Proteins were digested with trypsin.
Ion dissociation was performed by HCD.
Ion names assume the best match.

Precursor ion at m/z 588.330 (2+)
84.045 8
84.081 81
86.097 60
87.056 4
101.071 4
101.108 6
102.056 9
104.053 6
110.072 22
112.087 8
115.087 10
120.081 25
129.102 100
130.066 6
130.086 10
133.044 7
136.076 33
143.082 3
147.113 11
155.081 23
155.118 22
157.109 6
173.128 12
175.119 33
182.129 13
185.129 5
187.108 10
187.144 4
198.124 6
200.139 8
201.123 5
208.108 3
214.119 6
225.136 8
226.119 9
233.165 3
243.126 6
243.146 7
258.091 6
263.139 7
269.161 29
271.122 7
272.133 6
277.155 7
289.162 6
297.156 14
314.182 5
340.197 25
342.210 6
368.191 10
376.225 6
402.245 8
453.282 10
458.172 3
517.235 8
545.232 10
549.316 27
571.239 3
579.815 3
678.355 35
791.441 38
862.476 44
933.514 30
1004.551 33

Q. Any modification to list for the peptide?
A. Yes. Modification(s): carbamylation on the N-terminus.

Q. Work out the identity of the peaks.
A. 175.119: y1; 289.162: y2; 402.245: y3; 549.316: y4; 678.355: y5; 791.441: y6; 862.476: y7; 933.514: y8; 1004.551: y9; 243.146: b2; 314.182: b3; 157.109: y1-H2O; 272.133: y2-NH3; 225.136: b2-H2O; 226.119: b2-NH3; 297.156: b3-NH3; 368.191: b4-NH3; 579.815: p-NH3++; 115.087: internal AA-CO; 143.082: internal AA; 185.129: internal AL; 214.119: internal AAA; 84.045: E-H2O immonium; 84.081: K-NH3 immonium; 86.097: L/I immonium; 87.056: N immonium; 101.108: K immonium; 102.056: E immonium; 112.087: R-NH3 immonium; 120.081: F immonium

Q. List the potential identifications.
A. (carb)-KAAALEFLNR
Probability correct: 0.99

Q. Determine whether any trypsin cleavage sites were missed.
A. Uncut after K1; total 1.

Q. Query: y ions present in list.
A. y1, y2, y3, y4, y5, y6, y7, y8 and y9.

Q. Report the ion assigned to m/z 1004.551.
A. m/z 1004.551 is identified as y9, representing the last 9 residues (AAALEFLNR), charge 1+.

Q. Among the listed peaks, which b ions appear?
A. b2 and b3.